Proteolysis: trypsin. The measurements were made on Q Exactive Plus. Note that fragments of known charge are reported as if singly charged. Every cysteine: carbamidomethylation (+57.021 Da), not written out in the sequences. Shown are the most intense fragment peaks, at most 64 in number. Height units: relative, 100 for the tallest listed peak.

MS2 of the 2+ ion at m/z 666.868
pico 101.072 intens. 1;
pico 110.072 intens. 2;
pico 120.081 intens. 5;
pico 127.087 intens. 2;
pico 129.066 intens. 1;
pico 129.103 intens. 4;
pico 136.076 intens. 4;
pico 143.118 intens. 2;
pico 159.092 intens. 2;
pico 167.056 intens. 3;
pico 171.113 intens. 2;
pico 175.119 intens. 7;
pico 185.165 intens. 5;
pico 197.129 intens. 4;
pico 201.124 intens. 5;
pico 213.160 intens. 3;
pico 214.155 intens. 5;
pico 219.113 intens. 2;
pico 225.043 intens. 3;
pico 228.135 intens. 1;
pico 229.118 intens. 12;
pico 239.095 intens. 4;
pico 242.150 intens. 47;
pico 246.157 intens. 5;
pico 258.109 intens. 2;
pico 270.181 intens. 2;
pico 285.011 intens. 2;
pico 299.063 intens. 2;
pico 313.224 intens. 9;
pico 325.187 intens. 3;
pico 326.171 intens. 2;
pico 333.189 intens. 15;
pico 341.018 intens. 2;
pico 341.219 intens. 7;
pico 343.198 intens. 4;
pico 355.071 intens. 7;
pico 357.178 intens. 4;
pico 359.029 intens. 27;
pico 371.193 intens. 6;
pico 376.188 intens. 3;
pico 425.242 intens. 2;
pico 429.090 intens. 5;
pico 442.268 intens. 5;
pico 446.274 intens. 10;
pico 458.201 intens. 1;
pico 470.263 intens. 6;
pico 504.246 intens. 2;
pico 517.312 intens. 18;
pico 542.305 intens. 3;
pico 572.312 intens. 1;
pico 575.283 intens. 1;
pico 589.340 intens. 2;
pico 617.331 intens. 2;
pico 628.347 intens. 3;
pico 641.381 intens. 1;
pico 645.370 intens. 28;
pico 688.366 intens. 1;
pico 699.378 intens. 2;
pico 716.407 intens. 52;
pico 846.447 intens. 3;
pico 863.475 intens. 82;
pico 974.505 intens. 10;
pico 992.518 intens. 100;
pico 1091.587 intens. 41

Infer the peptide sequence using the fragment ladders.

The precursor's neutral mass is 1331.721 Da, given m/z 666.868 and charge 2+.

y series, C-terminal end first, starting from the mass of water plus a proton (19.018):
y1 175.119: +156.101 = R
y2 246.157: +71.038 = A
y3 333.189: +87.032 = S
y4 446.274: +113.085 = L/I
y5 517.312: +71.038 = A
y6 645.370: +128.058 = Q
y7 716.407: +71.037 = A
y8 863.475: +147.068 = F
y9 992.518: +129.043 = E
y10 1091.587: +99.069 = V
Last y -> MH+ (whole peptide): 241.14 = a gap (could be L/I + Q, in either order)

Start at 1.007 (a proton) and follow the b series from the N-terminus:
b(n) 129.066: +128.059 = a gap (could be Q, or A + G, in either order)
b(n) 242.150: +113.084 = L/I
b(n) 341.219: +99.069 = V
b(n) 470.263: +129.044 = E
b(n) 617.331: +147.068 = F
b(n) 688.366: +71.035 = A

From these steps alone: <128.059>LVEFAQALSAR. L stands for leucine or isoleucine, which have the same mass.

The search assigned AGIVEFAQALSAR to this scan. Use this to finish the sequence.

128.059 Da is AG, whose residues add up to 128.059.
The whole peptide comes to 1331.720 Da, against 1331.721 measured.

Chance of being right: 0.99
What each peak is: 101.072: a2; 120.081: immonium F; 129.066: b2; 143.118: internal GI-CO; 171.113: internal GI; 175.119: y1; 185.165: internal IV-CO; 201.124: internal LS; 213.160: internal IV; 214.155: a3; 219.113: internal FA; 229.118: internal VE; 242.150: b3; 246.157: y2; 270.181: internal GIV; 313.224: a4; 333.189: y3; 341.219: b4; 343.198: internal ALSA; 376.188: internal VEF; 442.268: a5; 446.274: y4; 470.263: b5; 517.312: y5; 589.340: a6; 617.331: b6; 628.347: y6-NH3; 645.370: y6; 688.366: b7; 699.378: y7-NH3; 716.407: y7; 846.447: y8-NH3; 863.475: y8; 974.505: y9-H2O; 992.518: y9; 1091.587: y10